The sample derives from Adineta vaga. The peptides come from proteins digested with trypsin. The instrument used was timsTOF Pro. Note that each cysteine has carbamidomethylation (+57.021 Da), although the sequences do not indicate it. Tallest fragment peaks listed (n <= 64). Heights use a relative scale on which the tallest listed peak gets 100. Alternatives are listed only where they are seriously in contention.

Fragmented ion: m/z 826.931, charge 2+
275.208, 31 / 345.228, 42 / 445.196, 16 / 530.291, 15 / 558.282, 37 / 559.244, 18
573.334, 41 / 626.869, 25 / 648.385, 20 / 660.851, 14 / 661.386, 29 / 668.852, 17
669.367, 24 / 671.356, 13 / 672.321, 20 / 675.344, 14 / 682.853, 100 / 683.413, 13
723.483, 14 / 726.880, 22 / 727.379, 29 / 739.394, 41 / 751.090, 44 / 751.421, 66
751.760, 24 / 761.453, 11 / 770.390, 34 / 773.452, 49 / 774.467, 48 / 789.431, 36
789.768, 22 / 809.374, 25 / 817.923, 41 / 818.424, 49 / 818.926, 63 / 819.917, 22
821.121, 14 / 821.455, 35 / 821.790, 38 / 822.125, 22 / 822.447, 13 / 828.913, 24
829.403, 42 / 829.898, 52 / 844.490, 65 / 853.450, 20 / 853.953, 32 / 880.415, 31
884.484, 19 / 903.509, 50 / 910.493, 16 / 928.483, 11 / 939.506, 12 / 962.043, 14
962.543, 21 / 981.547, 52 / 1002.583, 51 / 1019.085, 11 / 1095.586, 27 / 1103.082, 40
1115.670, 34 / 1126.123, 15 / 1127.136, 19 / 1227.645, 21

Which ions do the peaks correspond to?
mz,ion
345.228,y3 +GIR
573.334,y5 +ID
773.452,y7 +SI
844.490,y8 +A
981.547,y9 +H
1095.586,y10 +N
669.367,y12++ +EL
726.880,y13++ +D
770.390,y14++ +S
445.196,b4
558.282,b5 +L
672.321,b6 +N
809.374,b7 +H
880.415,b8 +A
660.851,y12-NH3++
817.923,precursor-H2O++
818.424,precursor-NH3++
727.379,y13++ iso1
818.926,precursor-NH3++ iso1

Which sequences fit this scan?
ISDELNHASIIDGIR (0.99)

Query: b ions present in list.
b4, b5, b6, b7 and b8.

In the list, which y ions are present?
y3, y5, y7, y8, y9, y10, y12, y13 and y14.